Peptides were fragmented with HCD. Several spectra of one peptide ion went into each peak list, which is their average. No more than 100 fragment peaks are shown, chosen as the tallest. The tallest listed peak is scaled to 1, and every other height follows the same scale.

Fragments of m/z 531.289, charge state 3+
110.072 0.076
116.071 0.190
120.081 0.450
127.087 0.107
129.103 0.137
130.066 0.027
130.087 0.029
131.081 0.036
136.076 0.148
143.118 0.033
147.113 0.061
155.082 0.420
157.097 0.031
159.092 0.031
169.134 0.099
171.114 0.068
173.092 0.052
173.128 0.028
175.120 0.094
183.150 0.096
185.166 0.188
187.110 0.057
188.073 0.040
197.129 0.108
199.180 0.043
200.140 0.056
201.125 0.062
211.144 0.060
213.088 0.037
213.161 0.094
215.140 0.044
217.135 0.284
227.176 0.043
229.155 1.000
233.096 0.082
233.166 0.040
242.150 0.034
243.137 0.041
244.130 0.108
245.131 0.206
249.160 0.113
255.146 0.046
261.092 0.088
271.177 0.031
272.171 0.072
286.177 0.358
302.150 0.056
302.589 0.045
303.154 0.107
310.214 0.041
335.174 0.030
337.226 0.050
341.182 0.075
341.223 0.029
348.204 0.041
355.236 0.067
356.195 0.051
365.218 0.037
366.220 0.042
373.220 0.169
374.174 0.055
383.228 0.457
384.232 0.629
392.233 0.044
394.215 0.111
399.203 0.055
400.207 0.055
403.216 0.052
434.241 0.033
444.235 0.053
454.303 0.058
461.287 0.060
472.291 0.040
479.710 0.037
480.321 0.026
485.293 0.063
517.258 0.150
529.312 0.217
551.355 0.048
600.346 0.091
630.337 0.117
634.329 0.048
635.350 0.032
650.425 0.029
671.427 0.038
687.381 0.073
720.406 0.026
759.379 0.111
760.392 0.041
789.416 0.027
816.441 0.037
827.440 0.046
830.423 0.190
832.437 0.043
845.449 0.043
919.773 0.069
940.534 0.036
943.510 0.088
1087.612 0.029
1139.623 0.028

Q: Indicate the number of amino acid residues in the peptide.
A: 15 residues.

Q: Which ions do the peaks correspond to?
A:
m/z 175.120: y1
m/z 373.220: y3
m/z 187.110: y3 2+
m/z 472.291: y4
m/z 529.312: y5
m/z 600.346: y6
m/z 687.381: y7
m/z 845.449: y9
m/z 261.092: b2
m/z 374.174: b3
m/z 634.329: b5
m/z 356.195: y3-NH3
m/z 827.440: y9-H2O
m/z 940.534: y10-H2O
m/z 1087.612: y11-H2O
m/z 233.096: a2
m/z 120.081: immonium F

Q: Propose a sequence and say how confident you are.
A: MELIFLGTSAGVPTR [firm, 98%]

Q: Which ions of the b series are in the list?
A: b2, b3 and b5.